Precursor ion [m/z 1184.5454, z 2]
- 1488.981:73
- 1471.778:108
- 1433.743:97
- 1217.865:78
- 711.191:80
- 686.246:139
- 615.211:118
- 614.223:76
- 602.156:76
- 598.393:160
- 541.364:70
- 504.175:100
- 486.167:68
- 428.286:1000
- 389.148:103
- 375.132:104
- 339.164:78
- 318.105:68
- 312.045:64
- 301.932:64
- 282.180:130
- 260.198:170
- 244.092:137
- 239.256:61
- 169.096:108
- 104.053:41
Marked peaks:
ion	m/z
y2 +LK	260.198
y4 +PA	428.286
y5 +L	541.364
y6 +G	598.393
y14	1433.743
b2 +QD	244.092
b3 +M	375.132
b4 +E	504.175
b4-H2O	486.167
b5-H2O	614.223
b5-NH3	615.211
b6-NH3	686.246
internal PA	169.096
internal LPA	282.180
internal MEQ	389.148
M immonium	104.053
Candidate sequences:
1. QDMEQAMTSSEM[Oxidation]ANSLGLPALK, probability 0.80
2. QDMEQAM[Oxidation]TSSEMANSLGLPALK, probability 0.10
Neutral mass: 2367.076 Da

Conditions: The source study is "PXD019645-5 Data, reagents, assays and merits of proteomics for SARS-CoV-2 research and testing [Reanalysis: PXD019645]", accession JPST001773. Protein digestion was performed with trypsin. The instrument in this experiment was Orbitrap Fusion Lumos.